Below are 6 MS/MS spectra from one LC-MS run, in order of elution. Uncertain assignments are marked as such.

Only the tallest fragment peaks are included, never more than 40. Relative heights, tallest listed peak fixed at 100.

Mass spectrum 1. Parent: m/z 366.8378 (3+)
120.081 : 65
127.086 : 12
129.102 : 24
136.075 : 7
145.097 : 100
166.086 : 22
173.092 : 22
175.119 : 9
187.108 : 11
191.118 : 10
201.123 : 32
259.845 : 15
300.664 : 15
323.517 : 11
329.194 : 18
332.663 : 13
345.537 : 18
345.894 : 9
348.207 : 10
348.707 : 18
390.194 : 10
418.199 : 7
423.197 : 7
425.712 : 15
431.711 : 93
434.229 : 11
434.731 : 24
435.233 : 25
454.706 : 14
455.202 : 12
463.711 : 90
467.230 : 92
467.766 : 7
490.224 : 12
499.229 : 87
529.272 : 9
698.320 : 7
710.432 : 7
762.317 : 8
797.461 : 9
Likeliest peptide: TAFDRDRAM[Oxidation]
Assignment confidence: 0.99
Precursor mass error: -0.7 ppm | Precursor neutral mass: 1097.492 Da | Order not fixed by the main ion series: F3-D4, R5-R7
Fragment matches: 120.081 is immonium F; 145.097 is a_2+; 173.092 is b_2+; 300.664 is y_5-CH4SO++; 329.194 is y_3-CH4SO+; 332.663 is y_5++; 423.197 is b_7-NH3++; 431.711 is b_7++; 454.706 is y_7-H2O++; 455.202 is y_7-NH3++; 463.711 is y_7++; 467.230 is b_8++; 490.224 is y_8-H2O++; 499.229 is y_8++; 762.317 is y_6-NH3+

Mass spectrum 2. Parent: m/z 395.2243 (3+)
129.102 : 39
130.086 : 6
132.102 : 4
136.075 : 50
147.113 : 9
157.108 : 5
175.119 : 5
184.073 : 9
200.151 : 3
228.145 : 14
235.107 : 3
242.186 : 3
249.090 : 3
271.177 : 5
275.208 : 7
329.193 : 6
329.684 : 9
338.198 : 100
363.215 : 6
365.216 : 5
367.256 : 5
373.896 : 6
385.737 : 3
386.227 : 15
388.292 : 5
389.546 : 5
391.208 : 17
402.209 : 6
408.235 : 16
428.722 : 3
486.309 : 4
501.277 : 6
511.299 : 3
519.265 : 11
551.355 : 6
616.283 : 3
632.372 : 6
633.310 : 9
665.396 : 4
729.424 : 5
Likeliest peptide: RAYQNYIKK
Assignment confidence: 0.99
Precursor mass error: +0.1 ppm | Precursor neutral mass: 1182.651 Da | Order not fixed by the main ion series: R1-A2
Fragment matches: 129.102 is y_1-H2O+; 130.086 is y_1-NH3+; 136.075 is immonium Y; 147.113 is y_1+; 200.151 is a_2+; 228.145 is b_2+; 275.208 is y_2+; 363.215 is a_3+; 388.292 is y_3+; 389.546 is p-NH3+++; 391.208 is b_3+; 519.265 is b_4+; 551.355 is y_4+; 616.283 is b_5-NH3+; 633.310 is b_5+; 665.396 is y_5+

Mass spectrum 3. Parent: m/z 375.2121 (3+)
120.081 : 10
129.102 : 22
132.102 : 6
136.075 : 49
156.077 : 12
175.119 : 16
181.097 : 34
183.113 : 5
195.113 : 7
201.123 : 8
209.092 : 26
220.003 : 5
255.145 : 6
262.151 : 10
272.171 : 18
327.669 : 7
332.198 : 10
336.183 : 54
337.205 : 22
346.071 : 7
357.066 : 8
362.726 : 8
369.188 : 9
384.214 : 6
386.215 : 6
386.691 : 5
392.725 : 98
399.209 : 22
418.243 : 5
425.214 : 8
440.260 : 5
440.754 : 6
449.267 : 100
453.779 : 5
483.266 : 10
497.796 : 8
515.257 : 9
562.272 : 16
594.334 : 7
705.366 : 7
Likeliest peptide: EPLLRENPR
Assignment confidence: 0.99
Precursor mass error: -0.1 ppm | Precursor neutral mass: 1122.614 Da | Order not fixed by the main ion series: none
Fragment matches: 175.119 is y_1+; 209.092 is b_2-H2O+; 255.145 is y_2-NH3+; 262.151 is y_6+++; 272.171 is y_2+; 327.669 is y_5-NH3++; 332.198 is y_8+++; 336.183 is y_5++; 369.188 is y_3-NH3+; 384.214 is y_6-NH3++; 386.215 is y_3+; 392.725 is y_6++; 440.260 is y_7-H2O++; 440.754 is y_7-NH3++; 449.267 is y_7++; 497.796 is y_8++; 515.257 is y_4+

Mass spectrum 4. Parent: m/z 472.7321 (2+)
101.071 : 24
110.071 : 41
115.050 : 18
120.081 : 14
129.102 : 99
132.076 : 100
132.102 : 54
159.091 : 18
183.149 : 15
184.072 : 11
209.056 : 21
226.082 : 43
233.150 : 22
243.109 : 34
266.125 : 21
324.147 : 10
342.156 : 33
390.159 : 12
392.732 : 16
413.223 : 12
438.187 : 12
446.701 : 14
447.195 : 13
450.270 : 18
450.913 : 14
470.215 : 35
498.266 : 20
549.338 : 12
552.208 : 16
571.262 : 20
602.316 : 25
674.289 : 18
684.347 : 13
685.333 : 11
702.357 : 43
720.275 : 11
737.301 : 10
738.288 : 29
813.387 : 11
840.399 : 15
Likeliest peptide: NQGFHQTL
Assignment confidence: 0.99
Precursor mass error: -1.6 ppm | Precursor neutral mass: 943.450 Da | Order not fixed by the main ion series: N1-Q2, G3-F4, H5-Q6
Fragment matches: 101.071 is immonium Q; 110.071 is immonium H; 120.081 is immonium F; 132.102 is y_1+; 226.082 is b_2-NH3+; 233.150 is y_2+; 243.109 is b_2+; 342.156 is int GFH; 447.195 is b_4+; 470.215 is int QGFH; 498.266 is y_4+; 684.347 is y_6-H2O+; 685.333 is y_6-NH3+; 702.357 is y_6+; 813.387 is y_7-NH3+

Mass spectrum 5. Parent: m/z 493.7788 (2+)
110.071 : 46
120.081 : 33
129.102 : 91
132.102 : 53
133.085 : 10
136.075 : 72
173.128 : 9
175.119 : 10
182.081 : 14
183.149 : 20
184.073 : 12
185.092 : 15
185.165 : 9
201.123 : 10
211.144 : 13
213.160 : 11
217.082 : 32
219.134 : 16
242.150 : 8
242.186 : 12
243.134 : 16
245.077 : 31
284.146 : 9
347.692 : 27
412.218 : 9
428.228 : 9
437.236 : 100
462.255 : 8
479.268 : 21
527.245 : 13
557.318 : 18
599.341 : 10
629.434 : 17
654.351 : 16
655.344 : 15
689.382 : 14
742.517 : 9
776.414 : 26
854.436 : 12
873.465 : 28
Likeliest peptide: IPSNIDKSL
Assignment confidence: 0.99
Precursor mass error: -1.4 ppm | Precursor neutral mass: 985.543 Da | Order not fixed by the main ion series: D6-K7
Fragment matches: 132.102 is y_1+; 183.149 is a_2+; 201.123 is y_2-H2O+; 211.144 is b_2+; 219.134 is y_2+; 412.218 is b_4+; 428.228 is b_8++; 437.236 is y_8++; 462.255 is y_4+; 527.245 is int PSNID; 655.344 is int PSNIDK; 689.382 is y_6+; 776.414 is y_7+; 873.465 is y_8+

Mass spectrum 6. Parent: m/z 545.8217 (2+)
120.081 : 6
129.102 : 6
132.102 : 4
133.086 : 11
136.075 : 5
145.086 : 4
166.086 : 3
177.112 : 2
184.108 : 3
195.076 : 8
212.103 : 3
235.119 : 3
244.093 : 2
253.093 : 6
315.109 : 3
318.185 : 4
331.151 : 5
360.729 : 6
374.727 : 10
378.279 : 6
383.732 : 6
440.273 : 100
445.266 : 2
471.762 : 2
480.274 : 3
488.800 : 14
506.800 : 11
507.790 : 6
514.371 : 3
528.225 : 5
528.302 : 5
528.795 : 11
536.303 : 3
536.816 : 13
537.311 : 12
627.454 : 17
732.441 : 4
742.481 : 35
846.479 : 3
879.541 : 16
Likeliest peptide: NPHDIRLIL
Assignment confidence: 0.75
Other possibilities: NPHDIRLLL - 0.20
Leucine and isoleucine cannot be told apart here.
Precursor neutral mass: 1089.629 Da
Fragment matches for the leading candidate: 132.102 is y_1+; 184.108 is a_2+; 195.076 is b_2-NH3+; 212.103 is b_2+; 235.119 is int PH; 253.093 is int HD; 331.151 is b_3-H2O+; 440.273 is y_7++; 471.762 is b_8-NH3++; 480.274 is b_8++; 488.800 is y_8++; 514.371 is y_4+; 536.816 is p-H2O++; 537.311 is p-NH3++; 627.454 is y_5+; 742.481 is y_6+; 879.541 is y_7+

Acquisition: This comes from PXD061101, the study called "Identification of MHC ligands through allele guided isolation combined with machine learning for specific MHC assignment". The analysed material came from Homo sapiens. Conditions of this sample: strain: LP-1; material: cell line MHC class I immunopeptides; extract: 50% acetonitrile C18 elution. Protease digestion: not performed. Recorded with HCD fragmentation (instrument: Q Exactive).